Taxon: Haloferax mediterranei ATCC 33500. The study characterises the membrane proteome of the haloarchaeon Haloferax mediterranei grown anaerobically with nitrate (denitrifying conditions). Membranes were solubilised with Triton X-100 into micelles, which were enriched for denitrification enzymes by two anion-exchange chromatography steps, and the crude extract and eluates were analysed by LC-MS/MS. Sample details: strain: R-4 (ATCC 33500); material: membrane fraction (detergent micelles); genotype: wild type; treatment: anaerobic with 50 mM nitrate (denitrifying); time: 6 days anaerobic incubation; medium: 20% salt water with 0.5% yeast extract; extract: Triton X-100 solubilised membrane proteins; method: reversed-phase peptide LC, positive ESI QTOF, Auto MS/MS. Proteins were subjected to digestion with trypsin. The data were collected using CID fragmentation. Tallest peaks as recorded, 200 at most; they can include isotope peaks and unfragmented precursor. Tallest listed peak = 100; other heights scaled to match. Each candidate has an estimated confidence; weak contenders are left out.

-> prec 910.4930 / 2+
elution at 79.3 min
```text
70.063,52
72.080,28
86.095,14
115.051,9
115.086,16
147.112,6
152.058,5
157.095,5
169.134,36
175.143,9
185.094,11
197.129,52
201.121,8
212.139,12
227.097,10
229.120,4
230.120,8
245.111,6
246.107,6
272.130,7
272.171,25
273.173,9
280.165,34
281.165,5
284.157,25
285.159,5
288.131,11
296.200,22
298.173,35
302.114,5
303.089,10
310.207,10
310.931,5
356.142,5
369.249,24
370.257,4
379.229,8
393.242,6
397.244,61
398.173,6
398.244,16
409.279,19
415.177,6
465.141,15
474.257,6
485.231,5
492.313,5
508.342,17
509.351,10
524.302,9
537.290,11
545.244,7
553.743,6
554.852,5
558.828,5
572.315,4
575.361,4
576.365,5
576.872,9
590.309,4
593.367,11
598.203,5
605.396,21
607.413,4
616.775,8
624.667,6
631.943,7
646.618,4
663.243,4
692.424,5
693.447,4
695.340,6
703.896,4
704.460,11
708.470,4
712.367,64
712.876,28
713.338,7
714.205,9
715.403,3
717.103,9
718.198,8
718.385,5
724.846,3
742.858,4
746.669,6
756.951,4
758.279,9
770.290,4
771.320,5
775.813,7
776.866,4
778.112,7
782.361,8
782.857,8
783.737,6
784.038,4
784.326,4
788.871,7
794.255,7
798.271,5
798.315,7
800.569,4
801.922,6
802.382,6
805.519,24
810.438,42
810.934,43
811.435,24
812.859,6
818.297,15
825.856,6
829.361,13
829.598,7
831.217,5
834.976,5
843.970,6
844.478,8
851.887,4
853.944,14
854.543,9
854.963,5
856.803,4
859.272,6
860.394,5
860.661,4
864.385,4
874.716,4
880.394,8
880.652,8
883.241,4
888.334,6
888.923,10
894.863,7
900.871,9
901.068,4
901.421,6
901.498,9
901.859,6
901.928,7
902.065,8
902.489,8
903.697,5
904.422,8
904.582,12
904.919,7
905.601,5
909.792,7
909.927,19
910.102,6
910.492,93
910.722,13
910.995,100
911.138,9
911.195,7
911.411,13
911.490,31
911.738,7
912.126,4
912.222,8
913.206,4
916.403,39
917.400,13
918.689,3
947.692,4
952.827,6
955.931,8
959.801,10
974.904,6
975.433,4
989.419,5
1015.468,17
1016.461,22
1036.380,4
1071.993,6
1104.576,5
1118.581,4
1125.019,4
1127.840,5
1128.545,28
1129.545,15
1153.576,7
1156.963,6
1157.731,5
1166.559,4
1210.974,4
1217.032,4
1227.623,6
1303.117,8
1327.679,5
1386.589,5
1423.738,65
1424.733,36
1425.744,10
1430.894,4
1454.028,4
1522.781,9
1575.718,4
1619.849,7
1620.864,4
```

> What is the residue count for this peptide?
The peptide is 17 residues long.

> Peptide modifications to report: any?
No modification to report.

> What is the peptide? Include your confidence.
#1 LSPVPVVLVPRPEESSD	99%

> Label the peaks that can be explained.
| m/z | ion |
|---|---|
| 70.063 | imm P |
| 72.080 | imm V |
| 86.095 | imm L/I |
| 169.134 | internal PV-CO |
| 197.129 | internal PV |
| 201.121 | b2+ |
| 280.165 | b3-H2O+ |
| 281.165 | b3-H2O+ iso1 |
| 284.157 | internal SPV |
| 285.159 | internal SPV iso1 |
| 298.173 | b3+ |
| 356.142 | internal PEE |
| 369.249 | a4+ |
| 379.229 | b4-H2O+ |
| 397.244 | b4+ |
| 398.244 | b4+ iso1 |
| 409.279 | internal PVVL |
| 492.313 | internal PVPVV |
| 575.361 | b6-H2O+ |
| 593.367 | b6+ |
| 605.396 | internal PVPVVL |
| 663.243 | y6+ |
| 692.424 | b7+ |
| 712.367 | y13++ |
| 712.876 | y13++ iso1 |
| 756.951 | b14++ |
| 801.922 | y15-NH3++ |
| 805.519 | b8+ |
| 810.438 | y15++ |
| 810.934 | y15++ iso1 |
| 811.435 | y15++ iso2 |
| 834.976 | b16-H2O++ |
| 843.970 | b16++ |
| 844.478 | b16++ iso1 |
| 853.944 | y16++ |
| 901.498 | prec-H2O++ |
| 904.582 | b9+ |
| 910.492 | prec++ |
| 910.995 | prec++ iso1 |
| 916.403 | y8+ |
| 917.400 | y8+ iso1 |
| 1015.468 | y9+ |
| 1128.545 | y10+ |
| 1129.545 | y10+ iso1 |
| 1157.731 | b11+ |
| 1227.623 | y11+ |
| 1423.738 | y13+ |
| 1424.733 | y13+ iso1 |
| 1425.744 | y13+ iso2 |
| 1522.781 | y14+ |
| 1619.849 | y15+ |
| 1620.864 | y15+ iso1 |

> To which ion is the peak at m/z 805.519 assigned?
That peak, m/z 805.519, is b8+: the first 8 residues (LSPVPVVL), charge 1+.